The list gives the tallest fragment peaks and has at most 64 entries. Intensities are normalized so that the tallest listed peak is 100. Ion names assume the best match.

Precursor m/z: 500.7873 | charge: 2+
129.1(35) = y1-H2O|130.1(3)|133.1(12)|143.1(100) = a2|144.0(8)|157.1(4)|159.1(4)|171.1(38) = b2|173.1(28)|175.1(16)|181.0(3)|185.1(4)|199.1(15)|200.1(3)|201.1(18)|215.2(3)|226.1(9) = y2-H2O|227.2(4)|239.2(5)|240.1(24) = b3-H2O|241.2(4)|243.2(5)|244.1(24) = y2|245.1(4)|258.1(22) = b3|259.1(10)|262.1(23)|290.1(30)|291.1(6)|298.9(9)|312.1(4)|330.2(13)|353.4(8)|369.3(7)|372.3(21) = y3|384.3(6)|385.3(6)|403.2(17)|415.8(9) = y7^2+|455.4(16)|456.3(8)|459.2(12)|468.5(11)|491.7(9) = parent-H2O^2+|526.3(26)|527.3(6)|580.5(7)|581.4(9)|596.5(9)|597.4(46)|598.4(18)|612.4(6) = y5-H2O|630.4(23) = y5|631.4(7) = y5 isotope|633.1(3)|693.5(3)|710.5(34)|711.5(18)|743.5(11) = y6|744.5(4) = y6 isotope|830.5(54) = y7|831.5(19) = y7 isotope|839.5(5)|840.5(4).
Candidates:
1) AVSLEEKPK (99%)
Mods: none
Molecular formula: C44H77N11O15
Monoisotopic mass: 999.5601 Da
Error: -0.0 ppm
Share of listed intensity explained: 44%

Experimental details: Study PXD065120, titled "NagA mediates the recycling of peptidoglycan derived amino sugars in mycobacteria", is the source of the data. Sample source (organism): Mycolicibacterium smegmatis. The sample: material: whole cells; medium: Middlebrook 7H9; time: mid-exponential phase (OD600 0.8); genotype: wild type. The enzyme used for digestion was trypsin. Measured on Orbitrap Fusion. The fragment scans are low resolution (about ±0.5 m/z).